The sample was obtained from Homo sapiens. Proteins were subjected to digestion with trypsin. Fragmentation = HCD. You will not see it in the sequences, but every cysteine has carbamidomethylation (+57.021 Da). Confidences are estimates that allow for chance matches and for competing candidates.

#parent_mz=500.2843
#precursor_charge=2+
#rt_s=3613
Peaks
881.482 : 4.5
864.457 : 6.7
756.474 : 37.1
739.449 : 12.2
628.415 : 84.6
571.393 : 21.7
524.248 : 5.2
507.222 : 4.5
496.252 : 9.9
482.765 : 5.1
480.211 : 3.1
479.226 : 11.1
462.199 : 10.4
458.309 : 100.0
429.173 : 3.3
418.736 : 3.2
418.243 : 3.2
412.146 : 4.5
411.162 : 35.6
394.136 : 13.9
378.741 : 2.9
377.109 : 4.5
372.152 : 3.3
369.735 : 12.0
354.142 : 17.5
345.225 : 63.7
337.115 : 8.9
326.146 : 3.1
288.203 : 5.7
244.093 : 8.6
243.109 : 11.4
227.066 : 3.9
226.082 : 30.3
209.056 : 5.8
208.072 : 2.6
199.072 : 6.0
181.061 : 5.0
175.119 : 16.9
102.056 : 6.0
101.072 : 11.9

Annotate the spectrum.
175.12 is y1 +R, 288.20 is y2 +L, 345.23 is y3 +G, 458.31 is y4 +L, 571.39 is y5 +I, 628.42 is y6 +G, 756.47 is y7 +Q, 378.74 is y7²⁺, 244.09 is b2 +EN, 372.15 is b3 +Q, 429.17 is b4 +G, 739.45 is y7-NH3, 226.08 is b2-H2O, 227.07 is b2-NH3, 354.14 is b3-H2O, 411.16 is b4-H2O, 412.15 is b4-NH3, 524.25 is b5-H2O, 102.06 is a1, 243.11 is int(NQ), 101.07 is imm(Q)

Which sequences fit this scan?
ENQGILGLR 99%